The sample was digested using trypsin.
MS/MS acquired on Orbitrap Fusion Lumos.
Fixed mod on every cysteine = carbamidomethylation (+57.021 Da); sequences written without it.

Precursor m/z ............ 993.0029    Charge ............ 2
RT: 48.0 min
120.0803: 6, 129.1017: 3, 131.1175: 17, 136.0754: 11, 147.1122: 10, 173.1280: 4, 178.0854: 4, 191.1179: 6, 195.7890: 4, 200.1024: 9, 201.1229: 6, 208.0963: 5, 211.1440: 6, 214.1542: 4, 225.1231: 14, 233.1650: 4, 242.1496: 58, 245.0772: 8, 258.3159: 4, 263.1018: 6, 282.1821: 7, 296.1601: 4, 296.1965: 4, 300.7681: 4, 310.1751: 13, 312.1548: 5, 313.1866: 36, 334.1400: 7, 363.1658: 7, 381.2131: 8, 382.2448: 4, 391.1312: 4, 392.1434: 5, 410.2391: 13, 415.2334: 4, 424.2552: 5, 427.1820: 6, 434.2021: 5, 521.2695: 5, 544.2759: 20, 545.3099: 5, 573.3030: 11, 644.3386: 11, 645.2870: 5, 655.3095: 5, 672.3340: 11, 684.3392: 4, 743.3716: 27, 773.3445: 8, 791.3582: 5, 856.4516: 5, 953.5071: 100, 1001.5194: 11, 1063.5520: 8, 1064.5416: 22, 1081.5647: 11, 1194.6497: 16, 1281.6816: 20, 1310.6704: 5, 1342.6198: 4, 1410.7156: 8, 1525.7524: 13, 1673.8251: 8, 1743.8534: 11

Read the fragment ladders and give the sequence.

Precursor neutral mass is 1983.991 Da (m/z 993.0029, charge state 2+).

y ladder (C-terminus first), start = water + proton (19.018):
y1 147.1122: +128.0944 = K
y2 310.1751: +163.0629 = Y
y3 381.2131: +71.0380 = A
y4 544.2759: +163.0628 = Y
y5 672.3340: +128.0581 = Q
y6 743.3716: +71.0376 = A
y7 856.4516: +113.0800 = L/I
y8 953.5071: +97.0555 = P
y9 1081.5647: +128.0576 = Q
y10 1194.6497: +113.0850 = L/I
y11 1281.6816: +87.0319 = S
y12 1410.7156: +129.0340 = E
y13 1525.7524: +115.0368 = D
y15 1743.8534: +218.1010 = maybe A + F; order not shown
Mass difference, last y ion to MH+: 241.15 = maybe L/I + Q; order not shown

Reading from the N-terminal end, the b series starts at a proton (1.007):
b2 242.1496: +241.1423 = maybe L/I + Q; order not shown
b3 313.1866: +71.0370 = A
b(n) 791.3582: +478.1716 = an unread stretch

From b 313.1866, y 1525.7524 and the neutral mass: 147.07 = F

Reading, N- to C-terminus: [gap 241.1423]AFDESLQPLAQYAYK (unresolved stretches are given as masses). L is written for L/I.

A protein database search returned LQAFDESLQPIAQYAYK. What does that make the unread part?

241.1423 Da is LQ, whose residues add up to 241.143.
Its calculated mass is 1983.994 Da, and the precursor gives 1983.991.

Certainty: high, 99%
Ion assignments: 147.1122 (y1) | 310.1751 (y2) | 381.2131 (y3) | 544.2759 (y4) | 672.3340 (y5) | 743.3716 (y6) | 856.4516 (y7) | 953.5071 (y8) | 1081.5647 (y9) | 1194.6497 (y10) | 1281.6816 (y11) | 1410.7156 (y12) | 1525.7524 (y13) | 1743.8534 (y15) | 242.1496 (b2) | 313.1866 (b3) | 791.3582 (b7) | 129.1017 (y1-H2O) | 655.3095 (y5-NH3) | 1064.5416 (y9-NH3) | 225.1231 (b2-NH3) | 296.1601 (b3-NH3) | 773.3445 (b7-H2O) | 214.1542 (a2) | 173.1280 (internal SL-CO) | 200.1024 (internal QA) | 201.1229 (internal SL) | 211.1440 (internal PI) | 245.0772 (internal DE) | 263.1018 (internal FD) | 282.1821 (internal PIA) | 334.1400 (internal AFD) | 363.1658 (internal AQY) | 392.1434 (internal FDE) | 410.2391 (internal QPIA) | 434.2021 (internal AQYA) | 573.3030 (internal PIAQY) | 644.3386 (internal PIAQYA) | 120.0803 (immonium F) | 136.0754 (immonium Y)